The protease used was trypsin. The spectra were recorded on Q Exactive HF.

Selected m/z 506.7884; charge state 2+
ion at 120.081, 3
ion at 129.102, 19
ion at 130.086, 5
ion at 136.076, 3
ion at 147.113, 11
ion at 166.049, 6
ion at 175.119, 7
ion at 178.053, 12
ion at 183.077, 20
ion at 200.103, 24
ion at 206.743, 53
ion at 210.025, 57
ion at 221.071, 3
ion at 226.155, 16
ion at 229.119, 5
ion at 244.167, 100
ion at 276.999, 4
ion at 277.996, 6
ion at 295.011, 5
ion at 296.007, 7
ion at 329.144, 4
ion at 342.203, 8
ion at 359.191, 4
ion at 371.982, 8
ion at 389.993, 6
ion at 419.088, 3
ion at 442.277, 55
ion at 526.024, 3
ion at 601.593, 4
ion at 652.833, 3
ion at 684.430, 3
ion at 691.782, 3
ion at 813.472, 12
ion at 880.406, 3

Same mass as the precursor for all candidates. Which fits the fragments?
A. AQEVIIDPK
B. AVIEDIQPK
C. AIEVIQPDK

Candidate A, AQEVIIDPK. Count the b and y ions that match: 7 for A, 2 for B and 2 for C.

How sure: 0.99
What each peak is: y1-H2O at 129.102 | y1-NH3 at 130.086 | y1 at 147.113 | b2-NH3 at 183.077 | b2 at 200.103 | y2-H2O at 226.155 | y2 at 244.167 | b3 at 329.144 | int. EVI at 342.203 | y3 at 359.191 | y6 at 684.430 | y7 at 813.472